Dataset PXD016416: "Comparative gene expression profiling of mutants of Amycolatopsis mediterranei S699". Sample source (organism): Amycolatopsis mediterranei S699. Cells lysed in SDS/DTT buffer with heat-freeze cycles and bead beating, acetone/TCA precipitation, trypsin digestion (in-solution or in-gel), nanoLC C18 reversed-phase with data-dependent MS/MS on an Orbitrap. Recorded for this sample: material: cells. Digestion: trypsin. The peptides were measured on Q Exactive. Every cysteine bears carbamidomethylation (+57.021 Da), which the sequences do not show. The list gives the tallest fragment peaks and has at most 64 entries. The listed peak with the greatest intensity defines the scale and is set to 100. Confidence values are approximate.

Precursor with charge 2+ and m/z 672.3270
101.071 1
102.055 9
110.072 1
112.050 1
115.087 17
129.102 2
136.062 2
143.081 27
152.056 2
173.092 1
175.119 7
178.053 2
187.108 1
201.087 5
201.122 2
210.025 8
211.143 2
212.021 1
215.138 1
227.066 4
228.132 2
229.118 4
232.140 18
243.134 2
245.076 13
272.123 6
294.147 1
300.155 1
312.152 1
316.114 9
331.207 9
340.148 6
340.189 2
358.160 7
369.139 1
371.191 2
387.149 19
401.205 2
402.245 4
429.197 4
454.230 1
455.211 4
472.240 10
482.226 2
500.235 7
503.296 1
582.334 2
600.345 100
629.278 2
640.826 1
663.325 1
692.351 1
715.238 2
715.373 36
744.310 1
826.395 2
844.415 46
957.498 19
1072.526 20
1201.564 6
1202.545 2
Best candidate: AAEDLEDPTAVGR - 99%
Error: +2.2 ppm | Intensity explained: 91% | Cleavages seen: 11 of 12 | Protein: Inosine 5-monophosphate dehydrogenase (RAM_03950, A0A9R0NRF6) | Species: Amycolatopsis mediterranei | Residues whose order the peaks leave open: none
Fragment annotation: y1 (175.119), y2 (232.140), y3 (331.207), y4 (402.245), y5 (503.296), y6 (600.345), y7 (715.373), y8 (844.415), y9 (957.498), y10 (1072.526), y11 (1201.564), b2 (143.081), b3 (272.123), b4 (387.149), b5 (500.235), b6 (629.278), b7 (744.310), y6-18 (582.334), b4-18 (369.139), b5-18 (482.226), a2 (115.087), a5 (472.240), precursor-18^2+ (663.325), TA internal (173.092), AE internal (201.087), DL-28 internal (201.122), LE-28 internal (215.138), ED-18 internal (227.066), AVG internal (228.132), DL internal (229.118), LE internal (243.134), ED internal (245.076), AED internal (316.114), EDL-18 internal (340.148), EDL internal (358.160), AEDL internal (429.197), LEDP internal (455.211), imm E (102.055)